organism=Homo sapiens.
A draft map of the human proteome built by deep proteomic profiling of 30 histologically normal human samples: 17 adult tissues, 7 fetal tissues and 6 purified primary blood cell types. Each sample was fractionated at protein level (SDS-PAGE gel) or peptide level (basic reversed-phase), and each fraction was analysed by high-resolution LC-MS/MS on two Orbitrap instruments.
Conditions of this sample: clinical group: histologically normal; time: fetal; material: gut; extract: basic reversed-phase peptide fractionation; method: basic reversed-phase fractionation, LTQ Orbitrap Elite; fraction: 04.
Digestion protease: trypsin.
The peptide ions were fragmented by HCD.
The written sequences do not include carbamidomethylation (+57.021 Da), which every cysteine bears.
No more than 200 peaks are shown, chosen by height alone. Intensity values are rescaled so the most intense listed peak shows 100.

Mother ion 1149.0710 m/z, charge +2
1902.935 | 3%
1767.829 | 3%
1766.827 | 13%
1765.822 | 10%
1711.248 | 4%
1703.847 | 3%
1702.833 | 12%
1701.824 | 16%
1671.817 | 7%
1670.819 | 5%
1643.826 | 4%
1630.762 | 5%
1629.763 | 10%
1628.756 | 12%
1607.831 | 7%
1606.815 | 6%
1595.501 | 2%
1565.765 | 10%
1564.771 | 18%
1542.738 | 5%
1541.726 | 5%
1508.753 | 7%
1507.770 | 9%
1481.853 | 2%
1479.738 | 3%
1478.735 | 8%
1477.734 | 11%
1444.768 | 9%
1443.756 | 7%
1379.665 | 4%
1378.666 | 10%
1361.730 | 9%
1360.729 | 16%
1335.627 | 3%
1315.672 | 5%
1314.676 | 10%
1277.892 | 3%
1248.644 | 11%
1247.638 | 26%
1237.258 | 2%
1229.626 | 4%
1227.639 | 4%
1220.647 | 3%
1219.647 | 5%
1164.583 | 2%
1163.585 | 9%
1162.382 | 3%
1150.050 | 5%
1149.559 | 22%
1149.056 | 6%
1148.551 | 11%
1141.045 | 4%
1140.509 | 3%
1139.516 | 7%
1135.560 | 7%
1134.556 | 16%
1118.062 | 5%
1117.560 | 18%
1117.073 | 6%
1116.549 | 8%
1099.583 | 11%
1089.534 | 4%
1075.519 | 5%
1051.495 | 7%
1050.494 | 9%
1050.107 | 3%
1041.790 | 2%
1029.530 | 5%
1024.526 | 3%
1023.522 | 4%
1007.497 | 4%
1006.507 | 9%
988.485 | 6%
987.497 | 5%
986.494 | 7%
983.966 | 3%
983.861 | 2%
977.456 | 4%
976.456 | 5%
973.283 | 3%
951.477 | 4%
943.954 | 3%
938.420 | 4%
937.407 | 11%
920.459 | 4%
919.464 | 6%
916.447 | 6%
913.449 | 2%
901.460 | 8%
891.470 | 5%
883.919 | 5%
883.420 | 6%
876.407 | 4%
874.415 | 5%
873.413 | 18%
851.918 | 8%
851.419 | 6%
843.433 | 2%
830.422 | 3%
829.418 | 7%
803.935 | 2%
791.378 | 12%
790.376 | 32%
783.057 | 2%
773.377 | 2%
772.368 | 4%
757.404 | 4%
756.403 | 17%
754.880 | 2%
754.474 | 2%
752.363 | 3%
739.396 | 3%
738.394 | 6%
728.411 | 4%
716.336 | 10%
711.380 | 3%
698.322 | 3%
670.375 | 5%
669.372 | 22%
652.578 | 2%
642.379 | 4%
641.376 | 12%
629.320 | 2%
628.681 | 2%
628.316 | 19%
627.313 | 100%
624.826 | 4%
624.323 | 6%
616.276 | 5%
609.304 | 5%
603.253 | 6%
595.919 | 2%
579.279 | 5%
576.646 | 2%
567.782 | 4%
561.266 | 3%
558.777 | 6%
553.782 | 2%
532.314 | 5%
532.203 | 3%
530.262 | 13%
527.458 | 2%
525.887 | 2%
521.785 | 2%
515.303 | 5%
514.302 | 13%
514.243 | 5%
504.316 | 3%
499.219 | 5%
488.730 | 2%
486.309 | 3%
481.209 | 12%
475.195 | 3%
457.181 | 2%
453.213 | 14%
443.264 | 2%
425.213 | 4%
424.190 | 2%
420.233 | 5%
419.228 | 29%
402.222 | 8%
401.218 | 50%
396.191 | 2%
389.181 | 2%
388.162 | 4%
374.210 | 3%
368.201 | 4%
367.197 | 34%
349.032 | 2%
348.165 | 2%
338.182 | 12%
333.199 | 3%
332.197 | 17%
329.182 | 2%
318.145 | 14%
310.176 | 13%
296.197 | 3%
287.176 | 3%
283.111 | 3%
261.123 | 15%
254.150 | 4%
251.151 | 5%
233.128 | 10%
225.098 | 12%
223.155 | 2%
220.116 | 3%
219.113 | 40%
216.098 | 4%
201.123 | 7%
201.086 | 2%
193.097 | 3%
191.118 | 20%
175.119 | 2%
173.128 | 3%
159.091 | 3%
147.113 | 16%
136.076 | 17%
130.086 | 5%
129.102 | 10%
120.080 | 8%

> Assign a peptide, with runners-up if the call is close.
AFISIHSYSQLLM(+15.99)YPYGYK, 99%

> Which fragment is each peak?
627.31: y5 | 401.22: b4-18 | 219.11: b2 | 367.20: y3 | 790.38: y6 | 419.23: b4 | 1247.64: b11 | 669.37: b6 | 191.12: a2 | 628.32: y5 isotope | 1564.77: y13-64 | 873.41: y7-64 | 136.08: immonium Y | 332.20: b3 | 756.40: b7 | 1701.82: y14-64 | 1360.73: b12 | 147.11: y1 | 1134.56: b10 | 261.12: internal YP | 318.15: internal PYG | 1766.83: y14 isotope | 530.26: y4 | 514.30: b5-18 | 310.18: y2 | 641.38: a6 | 1702.83: y14-64 isotope | 338.18: internal SIH | 481.21: internal YPYG | 1628.76: y13 | 791.38: y6 isotope | 225.10: internal HS | 1248.64: b11 isotope | 1477.73: y12-64 | 1099.58: y9-64 | 937.41: y7 | 129.10: y1-18 | 1314.68: y11-64 | 1629.76: y13 isotope | 1565.77: y13-64 isotope | 1378.67: y11 | 233.13: internal YP-28 | 1765.82: y14 | 1050.49: y8 | 1444.77: b13-64 isotope | 1163.59: y9 | 1507.77: b13 | 1006.51: b9 | 1361.73: b12 isotope | 1116.55: b10-18 | 901.46: b8-18 | 402.22: b4-18 isotope | 120.08: immonium F | 1478.74: y12-64 isotope | 851.92: y14-64^2 isotope | 1135.56: b10 isotope | 1443.76: b13-64 | 1607.83: b14-64 isotope | 986.49: y8-64 | 1051.50: y8 isotope | 1671.82: b14 isotope | 201.12: internal IS | 1606.82: b14-64 | 919.46: b8 | 738.39: b7-18 | 883.42: y14^2 | 988.49: b9-18 | 624.32: b11^2 | 558.78: b10-18^2 | 1117.07: prec-64^2 | 851.42: y14-64^2 | 1315.67: y11-64 isotope | 1630.76: y13 2nd isotope | 891.47: a8 | 987.50: y8-64 isotope | 1219.65: a11 | 883.92: y14^2 isotope | 420.23: b4 isotope | 1542.74: y12 isotope | 1670.82: b14 | 532.31: b5 | 251.15: internal IH | 515.30: b5-18 isotope | 1541.73: y12 | 670.38: b6 isotope | 874.42: y7-64 isotope | 130.09: y1-17 | 425.21: internal SIHS | 642.38: a6 isotope | 728.41: a7 | 1379.67: y11 isotope | 567.78: b10^2 | 757.40: b7 isotope | 368.20: y3 isotope | 216.10: internal SQ | 1229.63: b11-18 | 388.16: internal HSY | 624.83: b11^2 isotope | 1227.64: y10-64 | 920.46: b8 isotope | 374.21: internal LLM(+15.99) | 475.20: internal HSYS | 1703.85: y14-64 2nd isotope | 1767.83: y14 2nd isotope | 1220.65: a11 isotope | 1479.74: y12-64 2nd isotope | 739.40: b7-18 isotope | 173.13: internal IS-28 | 220.12: b2 isotope | 504.32: a5 | 333.20: b3 isotope | 1164.58: y9 isotope | 424.19: internal LM(+15.99)Y | 629.32: y5 2nd isotope | 329.18: internal SQL | 223.16: internal IH-28

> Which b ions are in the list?
b2, b3, b4, b5, b6, b7, b8, b9, b10, b11, b12, b13 and b14.